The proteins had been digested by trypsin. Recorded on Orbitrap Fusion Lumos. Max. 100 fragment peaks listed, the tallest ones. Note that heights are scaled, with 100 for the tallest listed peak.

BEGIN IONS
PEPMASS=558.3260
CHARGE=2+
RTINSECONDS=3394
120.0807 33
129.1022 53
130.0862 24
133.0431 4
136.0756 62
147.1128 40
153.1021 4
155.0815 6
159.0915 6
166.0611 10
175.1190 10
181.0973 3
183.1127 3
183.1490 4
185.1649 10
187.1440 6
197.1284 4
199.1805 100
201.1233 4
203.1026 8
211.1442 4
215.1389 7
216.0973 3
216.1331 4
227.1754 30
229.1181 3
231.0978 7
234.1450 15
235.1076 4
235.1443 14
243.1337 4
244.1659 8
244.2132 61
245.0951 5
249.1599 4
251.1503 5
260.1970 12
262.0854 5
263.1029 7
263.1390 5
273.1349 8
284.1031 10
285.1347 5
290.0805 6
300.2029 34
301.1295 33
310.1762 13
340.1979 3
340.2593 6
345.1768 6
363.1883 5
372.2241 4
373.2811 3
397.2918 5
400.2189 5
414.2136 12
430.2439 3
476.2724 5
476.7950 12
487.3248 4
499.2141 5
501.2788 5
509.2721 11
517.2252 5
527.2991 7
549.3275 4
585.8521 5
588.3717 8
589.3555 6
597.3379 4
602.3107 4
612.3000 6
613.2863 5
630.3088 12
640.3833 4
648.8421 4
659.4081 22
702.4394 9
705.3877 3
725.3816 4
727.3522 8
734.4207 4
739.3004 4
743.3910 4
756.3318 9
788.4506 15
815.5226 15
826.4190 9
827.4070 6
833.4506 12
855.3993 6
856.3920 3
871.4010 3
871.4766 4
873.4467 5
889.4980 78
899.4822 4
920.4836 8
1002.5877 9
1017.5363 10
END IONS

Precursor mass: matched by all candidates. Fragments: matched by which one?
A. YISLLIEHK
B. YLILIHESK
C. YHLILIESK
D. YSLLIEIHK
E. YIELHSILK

Answer: C
How many b and y ions does each candidate match? 2 for A, 4 for B, 12 for C, 2 for D and 4 for E.

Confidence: 0.99
What each peak is:
- 129.1022: y1-H2O+
- 130.0862: y1-NH3+
- 136.0756: imm. Y
- 147.1128: y1+
- 216.1331: y2-H2O+
- 234.1450: y2+
- 273.1349: a2+
- 301.1295: b2+
- 340.2593: int LIL
- 345.1768: y3-H2O+
- 363.1883: y3+
- 414.2136: b3+
- 476.2724: y4+
- 476.7950: y8++
- 527.2991: b4+
- 589.3555: y5+
- 640.3833: b5+
- 702.4394: y6+
- 815.5226: y7+
Likely interfering peptide: IITEATNILK [z=2] - b2+ 227.1754, y2+ 260.1970, y3+ 373.2811, y4+ 487.3248, y5+ 588.3717, y6+ 659.4081, b7+ 743.3910, y7+ 788.4506, y8+ 889.4980, y9+ 1002.5877